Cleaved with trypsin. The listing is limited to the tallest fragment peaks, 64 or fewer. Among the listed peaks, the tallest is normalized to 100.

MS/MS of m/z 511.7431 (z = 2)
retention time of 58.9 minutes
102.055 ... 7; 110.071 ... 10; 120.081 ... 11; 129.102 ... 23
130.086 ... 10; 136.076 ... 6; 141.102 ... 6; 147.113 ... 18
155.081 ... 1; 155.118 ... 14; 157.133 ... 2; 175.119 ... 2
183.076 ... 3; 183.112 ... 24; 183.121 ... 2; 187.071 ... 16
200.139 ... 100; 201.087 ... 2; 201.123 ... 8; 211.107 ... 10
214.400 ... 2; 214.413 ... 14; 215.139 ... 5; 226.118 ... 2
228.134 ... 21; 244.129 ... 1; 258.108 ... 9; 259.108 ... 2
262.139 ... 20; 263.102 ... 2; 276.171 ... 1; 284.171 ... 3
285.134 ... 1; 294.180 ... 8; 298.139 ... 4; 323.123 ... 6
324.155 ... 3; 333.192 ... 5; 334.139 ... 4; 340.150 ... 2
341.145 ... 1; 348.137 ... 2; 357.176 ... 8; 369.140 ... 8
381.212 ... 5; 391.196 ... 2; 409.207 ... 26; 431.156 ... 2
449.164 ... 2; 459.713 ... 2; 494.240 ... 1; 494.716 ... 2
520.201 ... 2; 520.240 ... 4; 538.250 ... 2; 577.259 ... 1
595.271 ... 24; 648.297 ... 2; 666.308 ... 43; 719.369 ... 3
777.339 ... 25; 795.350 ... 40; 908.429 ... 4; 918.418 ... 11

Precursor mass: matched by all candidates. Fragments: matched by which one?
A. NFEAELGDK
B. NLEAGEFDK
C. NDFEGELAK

B, NLEAGEFDK. b and y ions that find a matching peak: 3 for A, 11 for B and 2 for C.

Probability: 0.99
Interpreted peaks: 102.055 -> imm E, 120.081 -> imm F, 129.102 -> y1-H2O, 130.086 -> y1-NH3, 147.113 -> y1, 183.076 -> internal-EA-H2O, 187.071 -> internal-GE, 200.139 -> a2, 201.087 -> internal-EA, 211.107 -> b2-NH3, 228.134 -> b2, 244.129 -> y2-H2O, 258.108 -> internal-EAG, 262.139 -> y2, 263.102 -> internal-FD, 298.139 -> y5²⁺, 334.139 -> internal-GEF, 340.150 -> b3-NH3, 357.176 -> b3, 391.196 -> y3-H2O, 409.207 -> y3, 449.164 -> internal-GEFD, 520.240 -> y4-H2O, 538.250 -> y4, 577.259 -> y5-H2O, 595.271 -> y5, 648.297 -> y6-H2O, 666.308 -> y6, 777.339 -> y7-H2O, 795.350 -> y7, 908.429 -> y8